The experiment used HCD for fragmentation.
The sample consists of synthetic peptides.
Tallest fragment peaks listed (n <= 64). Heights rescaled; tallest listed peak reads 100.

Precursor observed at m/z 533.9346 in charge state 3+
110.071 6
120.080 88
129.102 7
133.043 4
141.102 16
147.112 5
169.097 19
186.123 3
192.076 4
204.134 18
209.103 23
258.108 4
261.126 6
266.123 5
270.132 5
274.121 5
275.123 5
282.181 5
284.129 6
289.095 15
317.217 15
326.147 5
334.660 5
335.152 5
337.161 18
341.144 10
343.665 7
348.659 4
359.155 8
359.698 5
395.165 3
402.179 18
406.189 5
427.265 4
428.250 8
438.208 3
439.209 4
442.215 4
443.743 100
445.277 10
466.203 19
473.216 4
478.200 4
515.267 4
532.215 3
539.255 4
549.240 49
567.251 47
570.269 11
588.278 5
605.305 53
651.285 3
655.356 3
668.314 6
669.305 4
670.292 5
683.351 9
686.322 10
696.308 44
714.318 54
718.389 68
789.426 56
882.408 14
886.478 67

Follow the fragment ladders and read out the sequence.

Converting the precursor at m/z 533.9346 (3+) to neutral mass gives 1598.782 Da.

y ions, from the C-terminus, starting at water plus a proton (19.018):
y1 147.112: +128.094 = K
y2 204.134: +57.022 = G
y3 317.217: +113.083 = L/I
y4 445.277: +128.060 = Q
y5 605.305: +160.028 = C(+57.02)
y6 718.389: +113.084 = L/I
y7 789.426: +71.037 = A
y8 886.478: +97.052 = P
MH+ - last y ion: 713.31 = an unassigned stretch

We read the b series from the N-terminus, starting from a proton (1.007):
b2 209.103: +208.096 = a gap that may be A + H (this step gives no order)
b3 337.161: +128.058 = Q
b4 466.203: +129.042 = E
b5 567.251: +101.048 = T
b6 714.318: +147.067 = F
b8 882.408: +168.090 = a gap that may be A + P (this step gives no order)

These steps get as far as <gap 208.096>QETFPALC[Carbamidomethyl]QLGK, leaving the gaps open. Read L as L or I.

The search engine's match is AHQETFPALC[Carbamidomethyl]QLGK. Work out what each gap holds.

The gap of 208.096 is AH, calculated 208.096.
Peptide mass: 1598.788 Da (calculated).

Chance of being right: 99%
Assignments: Imm-H at 110.071, Imm-F at 120.080, y1-H2O+ at 129.102, Imm-C(cam) at 133.043, internal PA-CO at 141.102, y1+ at 147.112, internal PA at 169.097, y2-H2O+ at 186.123, y2+ at 204.134, b2+ at 209.103, internal QE at 258.108, internal HQ at 266.123, internal LC[Carbamidomethyl] at 274.121, b5-H2O++ at 275.123, internal PAL at 282.181, b5++ at 284.129, internal C[Carbamidomethyl]Q at 289.095, y3+ at 317.217, b3+ at 337.161, internal QET-H2O at 341.144, b6-H2O++ at 348.659, internal QET at 359.155, y6++ at 359.698, internal HQE at 395.165, internal LC[Carbamidomethyl]Q at 402.179, b7++ at 406.189, y4-H2O+ at 427.265, y4-NH3+ at 428.250, a4+ at 438.208, y8++ at 443.743, y4+ at 445.277, b4+ at 466.203, internal ALC[Carbamidomethyl]Q at 473.216, internal LC[Carbamidomethyl]QL at 515.267, a5+ at 539.255, b5-H2O+ at 549.240, b5+ at 567.251, internal PALC[Carbamidomethyl]Q at 570.269, y5-NH3+ at 588.278, y5+ at 605.305, internal PALC[Carbamidomethyl]QL at 683.351, a6+ at 686.322, b6-H2O+ at 696.308, b6+ at 714.318, y6+ at 718.389, y7+ at 789.426, b8+ at 882.408, y8+ at 886.478